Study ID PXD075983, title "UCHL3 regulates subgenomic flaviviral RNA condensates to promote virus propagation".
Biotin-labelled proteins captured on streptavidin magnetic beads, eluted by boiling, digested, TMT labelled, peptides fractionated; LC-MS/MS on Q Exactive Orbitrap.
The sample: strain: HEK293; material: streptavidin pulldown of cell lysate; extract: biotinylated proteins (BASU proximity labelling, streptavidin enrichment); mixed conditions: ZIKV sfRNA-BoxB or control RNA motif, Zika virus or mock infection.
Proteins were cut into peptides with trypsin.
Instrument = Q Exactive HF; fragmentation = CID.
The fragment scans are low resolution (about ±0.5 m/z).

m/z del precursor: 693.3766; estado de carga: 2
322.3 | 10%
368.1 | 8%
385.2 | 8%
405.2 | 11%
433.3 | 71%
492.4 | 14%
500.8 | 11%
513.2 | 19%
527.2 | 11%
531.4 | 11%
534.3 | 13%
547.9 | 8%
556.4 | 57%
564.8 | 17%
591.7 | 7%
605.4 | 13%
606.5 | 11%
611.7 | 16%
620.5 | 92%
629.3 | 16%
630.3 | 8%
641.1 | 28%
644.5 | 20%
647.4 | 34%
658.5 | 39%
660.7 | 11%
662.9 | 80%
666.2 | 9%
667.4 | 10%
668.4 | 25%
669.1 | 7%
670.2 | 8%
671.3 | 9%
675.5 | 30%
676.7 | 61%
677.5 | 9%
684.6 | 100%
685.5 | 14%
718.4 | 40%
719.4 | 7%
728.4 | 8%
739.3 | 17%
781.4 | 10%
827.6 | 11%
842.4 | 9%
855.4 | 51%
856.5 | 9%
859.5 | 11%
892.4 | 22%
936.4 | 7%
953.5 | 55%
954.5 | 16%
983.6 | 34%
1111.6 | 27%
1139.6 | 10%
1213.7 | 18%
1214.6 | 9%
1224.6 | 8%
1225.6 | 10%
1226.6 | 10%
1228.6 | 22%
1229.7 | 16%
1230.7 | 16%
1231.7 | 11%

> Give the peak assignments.
* 385.2 = y_3-H2O
* 405.2 = a_1
* 433.3 = b_1
* 531.4 = y_4
* 534.3 = b_2
* 556.4 = b_7(2+)
* 620.5 = b_8(2+)
* 629.3 = b_3-H2O
* 647.4 = b_3
* 668.4 = y_5
* 684.6 = p-H2O(2+)
* 718.4 = b_4
* 719.4 = b_4+i
* 739.3 = y_6
* 827.6 = a_5
* 855.4 = b_5
* 856.5 = b_5+i
* 936.4 = y_8-NH3
* 953.5 = y_8
* 954.5 = y_8+i
* 983.6 = b_6
* 1111.6 = b_7

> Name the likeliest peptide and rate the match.
[TMTpro]-QTIAHQQQQ
Certainty: very strong, 99%
Other candidates: none in contention

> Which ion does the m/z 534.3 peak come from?
That's b_2 at m/z 534.3, in other words the first 2 residues (QT), charge 1+.